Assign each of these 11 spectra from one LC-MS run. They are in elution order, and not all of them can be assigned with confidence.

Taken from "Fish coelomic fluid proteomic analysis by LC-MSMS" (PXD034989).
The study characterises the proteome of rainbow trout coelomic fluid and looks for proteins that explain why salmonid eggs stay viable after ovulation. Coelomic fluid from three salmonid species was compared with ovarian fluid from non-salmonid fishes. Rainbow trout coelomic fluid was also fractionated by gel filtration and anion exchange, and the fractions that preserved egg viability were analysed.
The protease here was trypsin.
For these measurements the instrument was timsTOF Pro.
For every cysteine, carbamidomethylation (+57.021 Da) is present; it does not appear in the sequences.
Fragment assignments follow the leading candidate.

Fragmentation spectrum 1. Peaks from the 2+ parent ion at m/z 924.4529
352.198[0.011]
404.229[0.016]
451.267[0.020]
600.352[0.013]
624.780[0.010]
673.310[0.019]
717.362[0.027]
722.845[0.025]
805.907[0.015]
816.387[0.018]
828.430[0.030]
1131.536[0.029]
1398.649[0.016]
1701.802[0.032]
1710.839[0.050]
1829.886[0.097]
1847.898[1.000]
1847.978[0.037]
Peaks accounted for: 404.229 is y3; 600.352 is y5; 828.430 is y8; 1131.536 is y11; 1710.839 is y16; 352.198 is b3; 451.267 is b4; 717.362 is b6; 624.780 is b12^2; 673.310 is b13^2; 722.845 is b14^2; 1701.802 is b16; 1847.898 is precursor
Assignment: HTIVHESTDGNGPVWAK
Certainty: 0.99
Mass error: -2.7 ppm
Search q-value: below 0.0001

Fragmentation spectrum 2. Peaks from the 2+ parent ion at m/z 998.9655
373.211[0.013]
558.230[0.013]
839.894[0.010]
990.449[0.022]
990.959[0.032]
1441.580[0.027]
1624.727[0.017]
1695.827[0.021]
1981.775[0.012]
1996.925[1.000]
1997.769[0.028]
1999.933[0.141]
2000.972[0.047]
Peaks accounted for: 373.211 is y3; 1695.827 is y13; 558.230 is b4; 1624.727 is b12; 839.894 is y13-17^2; 990.449 is precursor-17^2; 1996.925 is precursor; 990.959 is precursor-17^2+i
Assignment: WDQQYPHQHIYQPEK
Certainty: 0.60

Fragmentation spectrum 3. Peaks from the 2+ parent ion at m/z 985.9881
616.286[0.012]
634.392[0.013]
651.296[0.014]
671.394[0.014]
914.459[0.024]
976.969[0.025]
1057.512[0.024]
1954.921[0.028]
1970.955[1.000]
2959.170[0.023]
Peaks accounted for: 671.394 is y6; 1057.512 is y9; 914.459 is b9; 976.969 is precursor-18^2; 1970.955 is precursor
Assignment: VNEGSTVNLPCERPPSSK
Certainty: 0.60

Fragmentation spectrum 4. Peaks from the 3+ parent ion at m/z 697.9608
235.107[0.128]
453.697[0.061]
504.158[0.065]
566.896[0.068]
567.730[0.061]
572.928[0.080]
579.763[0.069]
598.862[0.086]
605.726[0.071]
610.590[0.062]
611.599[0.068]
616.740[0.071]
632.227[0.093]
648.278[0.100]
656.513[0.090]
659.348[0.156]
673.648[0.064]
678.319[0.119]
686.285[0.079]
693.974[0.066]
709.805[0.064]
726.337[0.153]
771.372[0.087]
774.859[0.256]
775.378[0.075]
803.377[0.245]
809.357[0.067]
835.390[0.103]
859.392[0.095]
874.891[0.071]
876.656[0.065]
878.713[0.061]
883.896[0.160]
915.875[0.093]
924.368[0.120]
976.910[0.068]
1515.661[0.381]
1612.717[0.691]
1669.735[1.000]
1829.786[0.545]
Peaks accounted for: 924.368 is y9; 709.805 is y13^2; 1515.661 is y14; 1612.717 is y15; 1669.735 is y16; 835.390 is y16^2; 1829.786 is y17; 610.590 is y17^3; 453.697 is y9-18^2; 803.377 is y16-64^2; 235.107 is a2
Assignment: DFCGPPPHLM(ox)NGDTM(ox)GGTR
Certainty: 0.90
Mass error: -0.1 ppm
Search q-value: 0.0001

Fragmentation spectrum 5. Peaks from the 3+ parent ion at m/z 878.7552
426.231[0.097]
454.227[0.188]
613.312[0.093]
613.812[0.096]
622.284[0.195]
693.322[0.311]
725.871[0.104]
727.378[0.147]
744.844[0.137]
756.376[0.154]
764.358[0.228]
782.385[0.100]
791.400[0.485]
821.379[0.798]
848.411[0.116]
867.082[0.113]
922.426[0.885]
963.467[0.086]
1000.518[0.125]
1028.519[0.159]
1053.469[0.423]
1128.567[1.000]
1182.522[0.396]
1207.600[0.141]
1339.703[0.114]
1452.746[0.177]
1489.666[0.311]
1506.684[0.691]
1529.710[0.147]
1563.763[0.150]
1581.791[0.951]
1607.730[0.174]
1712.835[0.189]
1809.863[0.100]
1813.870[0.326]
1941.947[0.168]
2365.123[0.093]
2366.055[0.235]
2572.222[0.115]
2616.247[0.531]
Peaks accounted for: 622.284 is y5; 693.322 is y6; 764.358 is y7; 821.379 is y8; 922.426 is y9; 1053.469 is y10; 1182.522 is y11; 1506.684 is y14; 1607.730 is y15; 1128.567 is b10; 613.312 is b11^2; 1452.746 is b13; 1581.791 is b14; 791.400 is b14^2; 1712.835 is b15; 1813.870 is b16; 1941.947 is b18; 1489.666 is y14-17; 744.844 is y14-18^2; 1207.600 is b11-18; 1563.763 is b14-18; 782.385 is b14-18^2; 848.411 is b15-17^2; 426.231 is int TPLN; 454.227 is int PLNE; 613.812 is b11^2+i
Assignment: ATVTELHQFTPLNEMTGAAQM(ox)EAK
Certainty: 0.90
Mass error: -1.0 ppm
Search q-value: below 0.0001

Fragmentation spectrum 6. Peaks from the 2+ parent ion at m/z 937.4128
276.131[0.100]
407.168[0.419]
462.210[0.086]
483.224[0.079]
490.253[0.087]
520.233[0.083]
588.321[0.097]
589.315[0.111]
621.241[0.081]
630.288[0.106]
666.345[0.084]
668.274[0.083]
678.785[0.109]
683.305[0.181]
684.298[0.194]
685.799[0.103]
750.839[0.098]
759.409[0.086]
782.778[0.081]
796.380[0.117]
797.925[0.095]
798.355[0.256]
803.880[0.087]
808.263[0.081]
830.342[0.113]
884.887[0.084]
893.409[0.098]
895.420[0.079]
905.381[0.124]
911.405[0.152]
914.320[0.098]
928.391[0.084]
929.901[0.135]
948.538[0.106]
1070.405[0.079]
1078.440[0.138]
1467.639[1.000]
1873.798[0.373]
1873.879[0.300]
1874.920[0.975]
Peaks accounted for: 520.233 is y5; 683.305 is y6; 796.380 is y7; 911.405 is y8; 685.799 is y12^2; 1467.639 is y13; 798.355 is y14^2; 407.168 is b3; 1078.440 is b9; 893.409 is y8-18; 483.224 is y9-17^2; 928.391 is precursor-18^2; 1873.798 is precursor
Assignment: MFQPLDCADIYNDGSK
Certainty: 0.90
Mass error: +4.7 ppm
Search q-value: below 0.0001

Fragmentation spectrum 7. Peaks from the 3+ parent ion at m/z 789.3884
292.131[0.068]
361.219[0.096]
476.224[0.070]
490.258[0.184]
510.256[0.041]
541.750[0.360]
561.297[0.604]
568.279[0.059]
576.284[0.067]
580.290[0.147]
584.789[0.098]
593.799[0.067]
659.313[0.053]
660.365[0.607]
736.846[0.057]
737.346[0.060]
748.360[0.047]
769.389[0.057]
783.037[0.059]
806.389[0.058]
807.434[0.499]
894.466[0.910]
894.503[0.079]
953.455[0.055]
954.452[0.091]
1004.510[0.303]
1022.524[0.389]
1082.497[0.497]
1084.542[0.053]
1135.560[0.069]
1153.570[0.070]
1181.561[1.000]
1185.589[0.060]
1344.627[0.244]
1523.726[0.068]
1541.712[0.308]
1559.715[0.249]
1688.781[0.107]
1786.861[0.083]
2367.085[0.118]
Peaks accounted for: 361.219 is y3; 490.258 is y4; 561.297 is y5; 660.365 is y6; 807.434 is y7; 894.466 is y8; 1022.524 is y9; 1185.589 is y10; 1786.861 is y15; 580.290 is b4; 806.389 is b6; 953.455 is b7; 1082.497 is b8; 541.750 is b8^2; 1181.561 is b9; 1344.627 is b10; 736.846 is b11^2; 1559.715 is b12; 1004.510 is y9-18; 584.789 is y10-17^2; 1541.712 is b12-18; 1688.781 is b13-18; 1153.570 is a9; 292.131 is int YQ; 737.346 is b11^2+i
Assignment: M(ox)YLRPEFEVYQSFVAESVR
Certainty: 0.99
Mass error: +0.9 ppm
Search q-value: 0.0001

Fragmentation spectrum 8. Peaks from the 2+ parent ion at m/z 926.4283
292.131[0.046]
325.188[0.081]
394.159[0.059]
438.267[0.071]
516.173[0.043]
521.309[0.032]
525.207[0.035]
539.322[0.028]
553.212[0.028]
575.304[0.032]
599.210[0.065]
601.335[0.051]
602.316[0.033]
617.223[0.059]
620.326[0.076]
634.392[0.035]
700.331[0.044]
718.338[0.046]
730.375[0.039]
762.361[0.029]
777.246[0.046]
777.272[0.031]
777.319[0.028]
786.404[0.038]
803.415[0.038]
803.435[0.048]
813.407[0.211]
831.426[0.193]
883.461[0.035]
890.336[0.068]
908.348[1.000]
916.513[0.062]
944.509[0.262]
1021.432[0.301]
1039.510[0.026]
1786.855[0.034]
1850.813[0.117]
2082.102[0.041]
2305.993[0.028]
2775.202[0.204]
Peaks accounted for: 292.131 is y2; 553.212 is y4; 908.348 is y7; 1021.432 is y8; 394.159 is b3; 718.338 is b6; 831.426 is b7; 944.509 is b8; 890.336 is y7-18; 700.331 is b6-18; 813.407 is b7-18; 916.513 is a8; 325.188 is int LPN; 516.173 is int PEEC; 617.223 is int PEECT
Assignment: YETLPNIIPEECTCI
Certainty: 0.90
Mass error: -0.5 ppm
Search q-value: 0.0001

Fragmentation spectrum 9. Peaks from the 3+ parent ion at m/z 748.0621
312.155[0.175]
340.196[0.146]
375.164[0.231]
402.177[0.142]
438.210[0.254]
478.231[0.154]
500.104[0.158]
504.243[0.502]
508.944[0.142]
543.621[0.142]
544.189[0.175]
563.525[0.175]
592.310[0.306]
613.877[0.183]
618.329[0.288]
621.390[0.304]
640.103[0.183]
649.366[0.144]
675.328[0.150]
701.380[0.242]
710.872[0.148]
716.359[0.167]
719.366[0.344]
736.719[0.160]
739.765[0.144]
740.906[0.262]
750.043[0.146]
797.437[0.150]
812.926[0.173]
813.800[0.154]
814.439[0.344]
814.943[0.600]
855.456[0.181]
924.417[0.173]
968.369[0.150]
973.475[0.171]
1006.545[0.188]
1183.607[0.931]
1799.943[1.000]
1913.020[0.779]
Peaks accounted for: 973.475 is y9; 1183.607 is y11; 592.310 is y11^2; 740.906 is y14^2; 814.439 is y15^2; 1799.943 is y17; 1913.020 is y18; 1006.545 is y19^2; 855.456 is b16^2; 478.231 is y9-18^2; 312.155 is b3-18; 814.943 is y15^2+i
Assignment: ETVIGDFALIPLHTMASDAIK
Certainty: 0.90
Mass error: -3.1 ppm
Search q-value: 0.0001

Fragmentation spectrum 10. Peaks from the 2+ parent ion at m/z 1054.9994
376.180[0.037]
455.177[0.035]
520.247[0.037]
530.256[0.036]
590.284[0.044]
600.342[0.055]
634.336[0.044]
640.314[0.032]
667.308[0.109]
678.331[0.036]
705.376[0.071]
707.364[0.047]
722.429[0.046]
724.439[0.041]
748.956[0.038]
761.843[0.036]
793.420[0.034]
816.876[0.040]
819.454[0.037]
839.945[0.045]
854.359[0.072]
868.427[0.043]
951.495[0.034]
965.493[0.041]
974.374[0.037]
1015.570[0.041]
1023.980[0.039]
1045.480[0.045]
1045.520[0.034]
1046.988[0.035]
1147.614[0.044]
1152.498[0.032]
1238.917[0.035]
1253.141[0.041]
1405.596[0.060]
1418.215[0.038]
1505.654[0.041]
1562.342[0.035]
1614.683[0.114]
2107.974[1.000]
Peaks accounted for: 634.336 is y5; 705.376 is y6; 965.493 is y8; 667.308 is b5
Assignment: YQDFLGKEYM(ox)IAMQSLR
Certainty: 0.90
Mass error: -10.8 ppm
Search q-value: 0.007

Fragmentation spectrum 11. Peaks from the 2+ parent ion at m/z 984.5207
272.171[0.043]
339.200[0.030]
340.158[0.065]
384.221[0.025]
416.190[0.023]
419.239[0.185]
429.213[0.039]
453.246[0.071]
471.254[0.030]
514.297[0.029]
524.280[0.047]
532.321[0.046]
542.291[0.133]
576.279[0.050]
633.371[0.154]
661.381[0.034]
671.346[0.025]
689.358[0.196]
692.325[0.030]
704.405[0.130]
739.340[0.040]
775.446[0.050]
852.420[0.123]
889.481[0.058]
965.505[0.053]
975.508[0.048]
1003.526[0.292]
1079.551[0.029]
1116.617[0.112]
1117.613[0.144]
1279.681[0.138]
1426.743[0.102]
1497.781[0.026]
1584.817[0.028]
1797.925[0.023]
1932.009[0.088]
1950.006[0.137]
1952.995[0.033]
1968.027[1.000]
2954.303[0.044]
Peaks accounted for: 272.171 is y2; 419.239 is y3; 532.321 is y4; 633.371 is y5; 704.405 is y6; 775.446 is y7; 889.481 is y8; 1003.526 is y9; 1116.617 is y10; 1279.681 is y11; 1426.743 is y12; 1497.781 is y13; 1584.817 is y14; 1797.925 is y17; 384.221 is b5; 471.254 is b6; 542.291 is b7; 689.358 is b8; 852.420 is b9; 965.505 is b10; 1079.551 is b11; 453.246 is b6-18; 524.280 is b7-18; 671.346 is b8-18; 514.297 is a7; 975.508 is precursor-18^2; 1968.027 is precursor; 1117.613 is y10+i
Assignment: IGAAASAFYINNAATIFPR
Certainty: 0.99
Mass error: +0.2 ppm
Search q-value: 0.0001